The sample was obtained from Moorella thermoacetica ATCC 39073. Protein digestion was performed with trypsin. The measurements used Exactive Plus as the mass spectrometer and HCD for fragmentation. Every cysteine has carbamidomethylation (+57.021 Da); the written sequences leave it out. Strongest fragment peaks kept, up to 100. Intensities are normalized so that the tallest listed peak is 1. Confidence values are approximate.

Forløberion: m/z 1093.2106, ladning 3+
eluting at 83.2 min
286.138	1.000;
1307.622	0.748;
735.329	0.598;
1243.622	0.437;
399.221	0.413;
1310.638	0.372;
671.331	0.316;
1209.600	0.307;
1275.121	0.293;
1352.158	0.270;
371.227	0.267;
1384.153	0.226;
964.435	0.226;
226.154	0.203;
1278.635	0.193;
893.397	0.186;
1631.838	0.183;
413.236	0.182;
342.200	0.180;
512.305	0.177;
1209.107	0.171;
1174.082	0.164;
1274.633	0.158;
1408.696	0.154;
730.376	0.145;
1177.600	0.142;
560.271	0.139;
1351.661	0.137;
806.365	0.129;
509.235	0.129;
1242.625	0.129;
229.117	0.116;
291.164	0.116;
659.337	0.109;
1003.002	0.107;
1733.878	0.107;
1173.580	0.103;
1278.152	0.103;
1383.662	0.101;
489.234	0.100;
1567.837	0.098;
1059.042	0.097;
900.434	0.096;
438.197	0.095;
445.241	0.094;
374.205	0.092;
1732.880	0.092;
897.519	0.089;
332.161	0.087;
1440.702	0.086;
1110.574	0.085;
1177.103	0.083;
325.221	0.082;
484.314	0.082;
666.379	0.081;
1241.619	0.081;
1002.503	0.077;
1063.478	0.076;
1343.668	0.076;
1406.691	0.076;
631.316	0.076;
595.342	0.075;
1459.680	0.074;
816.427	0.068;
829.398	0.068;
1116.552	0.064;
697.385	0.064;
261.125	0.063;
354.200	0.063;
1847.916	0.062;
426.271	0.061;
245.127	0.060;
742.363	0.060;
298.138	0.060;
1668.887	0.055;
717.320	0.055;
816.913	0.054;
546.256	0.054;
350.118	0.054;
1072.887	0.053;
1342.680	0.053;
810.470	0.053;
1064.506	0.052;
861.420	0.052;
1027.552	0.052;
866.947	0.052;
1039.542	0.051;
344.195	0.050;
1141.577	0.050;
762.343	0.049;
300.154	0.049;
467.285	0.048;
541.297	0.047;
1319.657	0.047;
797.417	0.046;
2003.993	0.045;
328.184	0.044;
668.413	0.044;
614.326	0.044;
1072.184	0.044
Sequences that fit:
1. AVDLLM[Oxidation]AMANDLGVDTPKVPFVASAPEAM[Oxidation]SGK: firm
Modified residues: oxidation on M6 and oxidation on M29
Elemental formula: C142H233N35O47S3
Monoisotopic mass: 3276.6080 Da
Mass error: +0.6 ppm
Matched intensity: 76%
From protein: Carbon monoxide dehydrogenase/acetyl-CoA synthase subunit beta (P27989)
Order not fixed by the main ion series: A1-D3, G13-V14, P17-K18, P20-V22, P26-E27, S30-K32
What each peak is: 226.154 is int(PK), 229.117 is int(DL), 245.127 is int(PF), 261.125 is int(LM[Oxidation]), 286.138 is b3, 291.164 is y3, 298.138 is int(APE), 325.221 is int(PKV), 328.184 is int(VDL), 332.161 is int(LM[Oxidation]A), 342.200 is int(DLL), 344.195 is int(VPF), 350.118 is int(M[Oxidation]AM), 371.227 is a4, 374.205 is int(LLM[Oxidation]), 399.221 is b4, 426.271 is int(TPKV), 438.197 is y4, 445.241 is y5-CH4SO, 484.314 is a5, 489.234 is int(DLLM[Oxidation]), 509.235 is y5, 512.305 is b5, 595.342 is b6-CH4SO, 659.337 is b6, 666.379 is b7-CH4SO, 668.413 is int(PKVPFV), 671.331 is y7-CH4SO, 717.320 is y7-H2O, 730.376 is b7, 735.329 is y7, 742.363 is y8-CH4SO, 797.417 is b8-CH4SO, 806.365 is y8, 816.427 is y16 2+, 829.398 is y9-CH4SO, 861.420 is b8, 866.947 is y17 2+, 893.397 is y9, 900.434 is y10-CH4SO, 964.435 is y10, 1002.503 is y20 2+, 1003.002 is y20 2+ iso1, 1059.042 is y21 2+, 1116.552 is y22 2+, 1141.577 is y23-CH4SO 2+, 1173.580 is y23 2+, 1174.082 is y23 2+ iso1, 1177.103 is y24-CH4SO 2+, 1177.600 is y24-CH4SO 2+ iso1, 1209.107 is y24 2+, 1209.600 is y24 2+ iso1, 1243.622 is y13-CH4SO, 1307.622 is y13, 1351.661 is y27-CH4SO 2+, 1352.158 is y27-CH4SO 2+ iso1, 1383.662 is y27 2+, 1384.153 is y27 2+ iso1, 1406.691 is y14, 1567.837 is y16-CH4SO, 1631.838 is y16, 1668.887 is y17-CH4SO, 1732.880 is y17, 1733.878 is y17 iso1, 1847.916 is y18, 2003.993 is y20